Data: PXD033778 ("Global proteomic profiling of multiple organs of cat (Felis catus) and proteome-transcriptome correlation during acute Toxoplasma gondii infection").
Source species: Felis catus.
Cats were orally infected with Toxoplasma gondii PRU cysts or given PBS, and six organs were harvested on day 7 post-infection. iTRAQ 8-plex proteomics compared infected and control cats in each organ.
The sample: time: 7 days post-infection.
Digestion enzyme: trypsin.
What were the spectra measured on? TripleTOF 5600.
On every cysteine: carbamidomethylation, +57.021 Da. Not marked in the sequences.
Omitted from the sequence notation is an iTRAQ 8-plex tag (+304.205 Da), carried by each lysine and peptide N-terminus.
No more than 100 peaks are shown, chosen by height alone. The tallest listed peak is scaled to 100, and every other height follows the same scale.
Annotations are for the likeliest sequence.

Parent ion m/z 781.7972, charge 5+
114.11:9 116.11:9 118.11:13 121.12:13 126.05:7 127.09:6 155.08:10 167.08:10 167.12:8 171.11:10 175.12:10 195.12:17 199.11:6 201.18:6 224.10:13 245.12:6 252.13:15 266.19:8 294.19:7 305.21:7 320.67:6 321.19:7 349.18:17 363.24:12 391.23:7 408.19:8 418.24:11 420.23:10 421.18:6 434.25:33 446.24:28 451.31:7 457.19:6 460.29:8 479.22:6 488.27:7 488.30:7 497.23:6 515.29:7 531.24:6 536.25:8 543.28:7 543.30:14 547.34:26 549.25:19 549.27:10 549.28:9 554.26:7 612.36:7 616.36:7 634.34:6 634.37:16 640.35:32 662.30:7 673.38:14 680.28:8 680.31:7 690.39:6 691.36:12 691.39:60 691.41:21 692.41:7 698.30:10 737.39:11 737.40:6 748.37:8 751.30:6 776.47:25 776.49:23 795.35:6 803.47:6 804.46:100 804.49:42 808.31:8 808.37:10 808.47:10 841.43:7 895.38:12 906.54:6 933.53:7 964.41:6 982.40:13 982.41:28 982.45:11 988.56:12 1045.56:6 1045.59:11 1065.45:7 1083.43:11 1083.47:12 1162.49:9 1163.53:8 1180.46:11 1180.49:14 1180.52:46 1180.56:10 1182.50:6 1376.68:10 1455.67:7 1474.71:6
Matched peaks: y1 at 175.12, y4 at 420.23, y5 at 549.27, y9 at 895.38, y10 at 982.41, y11 at 1083.47, y12 at 1180.52, b1 at 434.25, b2 at 547.34, b3 at 634.37, b4 at 691.39, b5 at 804.49, b7 at 988.56, b8 at 1045.59, y2-17 at 245.12, y10-18 at 964.41, y11-18 at 1065.45, y12-18 at 1162.49, y14-17^2 at 680.31, y15-18 at 1455.67, b3-18 at 616.36, b4-18 at 673.38, a5 at 776.49, internal PPPPG at 446.24, reporter ion at 114.11, reporter ion at 116.11, reporter ion at 118.11, reporter ion at 121.12
Best match: ELSGLPSGPSAGSGPPPPPPGPPPPPVPTSSGSDESASR - 0.90
Mods: only the fixed ones
Calculated mass: 3903.9433 Da
Precursor error: +1.6 ppm
Bonds covered: 14 of 38
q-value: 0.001
Protein's organism: Felis catus
Neutral mass: 3903.950 Da
Order taken from the database: P6-S7, P9-V27, S31-D34, S36-S38